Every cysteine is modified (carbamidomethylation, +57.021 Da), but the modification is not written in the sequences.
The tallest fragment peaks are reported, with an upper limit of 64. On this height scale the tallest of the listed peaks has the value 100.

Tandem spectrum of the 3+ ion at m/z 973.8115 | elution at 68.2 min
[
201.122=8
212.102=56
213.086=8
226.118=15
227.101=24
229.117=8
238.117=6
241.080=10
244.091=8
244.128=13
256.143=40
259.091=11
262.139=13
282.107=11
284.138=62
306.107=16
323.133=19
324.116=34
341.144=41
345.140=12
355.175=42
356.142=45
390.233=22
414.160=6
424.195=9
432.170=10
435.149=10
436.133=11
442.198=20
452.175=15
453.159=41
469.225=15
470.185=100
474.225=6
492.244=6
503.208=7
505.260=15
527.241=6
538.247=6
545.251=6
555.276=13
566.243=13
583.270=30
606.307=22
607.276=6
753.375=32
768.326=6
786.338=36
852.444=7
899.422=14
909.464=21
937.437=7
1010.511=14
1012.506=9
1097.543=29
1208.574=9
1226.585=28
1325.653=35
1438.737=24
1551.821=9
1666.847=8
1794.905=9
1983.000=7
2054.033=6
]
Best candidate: NPEEIPWASTGADIIVESTGVFTDKDK
ID confidence: 99%
Mods: none
Formula: C129H199N31O46
Error: -2.0 ppm
Explained intensity: 81%
Residues the ladder does not order: N1-P2, P6-W7, S9-T10, G11-A12, D26-K27
Annotated peaks:
[
201.122=8 <DI-CO internal>
212.102=56 <b2>
213.086=8 <unassigned>
226.118=15 <unassigned>
227.101=24 <PE internal>
229.117=8 <DI internal>
238.117=6 <unassigned>
241.080=10 <EE-H2O internal>
244.091=8 <GAD internal>
244.128=13 <y2-H2O>
256.143=40 <PW-CO internal>
259.091=11 <EE internal>
262.139=13 <y2>
282.107=11 <unassigned>
284.138=62 <PW internal>
306.107=16 <unassigned>
323.133=19 <b3-H2O>
324.116=34 <b3-NH3>
341.144=41 <b3>
345.140=12 <TGAD internal>
355.175=42 <PWA internal>
356.142=45 <PEE internal>
390.233=22 <y3>
414.160=6 <unassigned>
424.195=9 <unassigned>
432.170=10 <unassigned>
435.149=10 <unassigned>
436.133=11 <unassigned>
442.198=20 <unassigned>
452.175=15 <b4-H2O>
453.159=41 <b4-NH3>
469.225=15 <PEEI internal>
470.185=100 <b4>
474.225=6 <unassigned>
492.244=6 <FTDK internal>
503.208=7 <unassigned>
505.260=15 <y4>
527.241=6 <unassigned>
538.247=6 <unassigned>
545.251=6 <unassigned>
555.276=13 <a5>
566.243=13 <b5-NH3>
583.270=30 <b5>
606.307=22 <y5>
607.276=6 <unassigned>
753.375=32 <y6>
768.326=6 <unassigned>
786.338=36 <unassigned>
852.444=7 <y7>
899.422=14 <unassigned>
909.464=21 <y8>
937.437=7 <b8>
1010.511=14 <y9>
1012.506=9 <unassigned>
1097.543=29 <y10>
1208.574=9 <y11-H2O>
1226.585=28 <y11>
1325.653=35 <y12>
1438.737=24 <y13>
1551.821=9 <y14>
1666.847=8 <y15>
1794.905=9 <y17>
1983.000=7 <y19>
2054.033=6 <y20>
]

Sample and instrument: The peptides result from digestion with trypsin. The method of fragmentation was HCD.